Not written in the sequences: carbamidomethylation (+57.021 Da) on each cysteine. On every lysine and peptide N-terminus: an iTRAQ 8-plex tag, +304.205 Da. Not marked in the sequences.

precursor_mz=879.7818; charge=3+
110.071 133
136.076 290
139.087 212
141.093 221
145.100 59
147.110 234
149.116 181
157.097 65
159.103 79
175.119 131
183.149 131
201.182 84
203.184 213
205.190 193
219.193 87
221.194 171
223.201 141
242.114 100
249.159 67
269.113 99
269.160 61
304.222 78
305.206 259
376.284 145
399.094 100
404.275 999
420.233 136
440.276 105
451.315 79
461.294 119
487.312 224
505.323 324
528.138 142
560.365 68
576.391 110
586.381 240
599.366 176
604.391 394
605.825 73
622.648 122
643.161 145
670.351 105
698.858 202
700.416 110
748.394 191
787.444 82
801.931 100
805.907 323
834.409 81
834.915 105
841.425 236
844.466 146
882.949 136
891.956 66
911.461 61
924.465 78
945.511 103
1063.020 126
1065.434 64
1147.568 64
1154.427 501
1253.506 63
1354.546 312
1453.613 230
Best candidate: VVAAGHQNEEGVDATTSATLIYS
How sure: probable
Alternative assignments: n/a
Chemical formula: C106[13C]7H181N30[15N]O41
Monoisotopic mass: 2636.3236 Da
Error: -0.0 ppm
Explained intensity: 30%
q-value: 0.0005
Protein match: Trans-1,2-dihydrobenzene-1,2-diol dehydrogenase (C7M84_009693, A0A423T623)
Protein positions: 196-218
Order not shown by the fragments: V2-E9, T16-I21, Y22-S23
Assignments: 110.071 (immonium H), 136.076 (immonium Y), 269.113 (y2), 376.284 (a1), 404.275 (b1), 605.825 (b9++), 670.351 (b10++), 698.858 (b11++), 748.394 (b12++), 805.907 (b13++), 841.425 (b14++), 882.949 (b15-H2O++), 891.956 (b15++), 1063.020 (b19-H2O++)

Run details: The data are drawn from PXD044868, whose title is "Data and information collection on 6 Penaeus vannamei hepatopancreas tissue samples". organism=Penaeus vannamei. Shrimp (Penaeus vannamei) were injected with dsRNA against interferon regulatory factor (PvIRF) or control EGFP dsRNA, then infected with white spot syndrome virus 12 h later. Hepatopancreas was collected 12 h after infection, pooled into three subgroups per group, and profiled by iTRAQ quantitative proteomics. The protease here was trypsin. The instrument was Q Exactive HF.